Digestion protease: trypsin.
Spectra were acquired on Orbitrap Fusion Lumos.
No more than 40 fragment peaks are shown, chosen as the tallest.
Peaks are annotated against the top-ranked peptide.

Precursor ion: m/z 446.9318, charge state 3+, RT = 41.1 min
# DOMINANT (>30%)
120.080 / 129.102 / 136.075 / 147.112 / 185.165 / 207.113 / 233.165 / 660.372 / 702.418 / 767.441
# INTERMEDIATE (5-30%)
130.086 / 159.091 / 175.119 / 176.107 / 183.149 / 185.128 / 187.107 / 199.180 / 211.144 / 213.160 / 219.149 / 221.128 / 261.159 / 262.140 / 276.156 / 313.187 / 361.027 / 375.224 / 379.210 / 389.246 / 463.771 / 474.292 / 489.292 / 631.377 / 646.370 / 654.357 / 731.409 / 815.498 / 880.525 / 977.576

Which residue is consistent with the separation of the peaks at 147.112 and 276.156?
Measured gap 129.044 versus residue mass 129.043: a match to glutamate (E).

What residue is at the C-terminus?
Lysine, i.e. K.

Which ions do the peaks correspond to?
  120.08 immonium F
  129.10 y1-18
  130.09 y1-17
  147.11 y1
  233.17 a2
  261.16 b2
  276.16 y2
  379.21 int LHQ
  489.29 y8(2+)
  654.36 y5
  767.44 y6
  880.53 y7
  977.58 y8

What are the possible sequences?
IFTPILHQIEK (very strong)